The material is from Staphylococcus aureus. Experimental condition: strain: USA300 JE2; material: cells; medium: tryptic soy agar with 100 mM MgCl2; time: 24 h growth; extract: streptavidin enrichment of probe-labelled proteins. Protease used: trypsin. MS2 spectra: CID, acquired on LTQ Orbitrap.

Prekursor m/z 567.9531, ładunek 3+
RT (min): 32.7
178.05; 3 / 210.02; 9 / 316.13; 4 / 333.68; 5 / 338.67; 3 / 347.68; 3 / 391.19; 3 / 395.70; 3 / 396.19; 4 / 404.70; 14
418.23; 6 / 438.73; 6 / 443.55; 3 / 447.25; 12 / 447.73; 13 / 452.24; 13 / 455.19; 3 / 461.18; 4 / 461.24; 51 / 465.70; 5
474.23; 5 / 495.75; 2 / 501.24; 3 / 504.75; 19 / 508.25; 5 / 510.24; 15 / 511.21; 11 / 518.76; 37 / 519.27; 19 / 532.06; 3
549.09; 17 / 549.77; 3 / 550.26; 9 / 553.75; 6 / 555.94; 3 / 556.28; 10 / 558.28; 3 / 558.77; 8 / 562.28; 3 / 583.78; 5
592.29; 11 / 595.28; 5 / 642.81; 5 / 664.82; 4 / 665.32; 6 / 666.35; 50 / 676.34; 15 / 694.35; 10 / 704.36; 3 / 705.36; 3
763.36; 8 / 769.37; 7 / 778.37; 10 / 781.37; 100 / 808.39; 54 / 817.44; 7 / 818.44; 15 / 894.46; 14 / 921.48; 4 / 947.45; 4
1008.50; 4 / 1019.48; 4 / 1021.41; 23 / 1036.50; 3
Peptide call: DAHIASVNIDFTEAAK
Match confidence: 99%
Modified residues: none; Monoisotopic mass: 1700.8370 Da; Matched intensity: 74%; Bond coverage: 9 of 15; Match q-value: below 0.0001; Protein's organism: Staphylococcus aureus; Observed mass: 1700.837 Da; Residues the ladder does not order: D1-A5, E13-A15
Peak annotations: {"y6++": 333.68, "b7-H2O++": 338.67, "b7++": 347.68, "y7++": 391.19, "b8-H2O++": 395.70, "b8-NH3++": 396.19, "b8++": 404.70, "y4": 418.23, "y8-H2O++": 438.73, "y8++": 447.73, "b9-H2O++": 452.24, "b9++": 461.24, "y9-H2O++": 495.75, "y9++": 504.75, "b5": 508.25, "b10-NH3++": 510.24, "b10++": 518.76, "y5": 519.27, "p-NH3+++": 562.28, "b11-NH3++": 583.78, "b11++": 592.29, "b6": 595.28, "b12++": 642.81, "y6": 666.35, "b7-H2O": 676.34, "b7": 694.35, "y7-H2O": 763.36, "b15-H2O++": 769.37, "b15++": 778.37, "y7": 781.37, "b8": 808.39, "y8": 894.46, "b9": 921.48, "y9": 1008.50, "b10-NH3": 1019.48, "b10": 1036.50}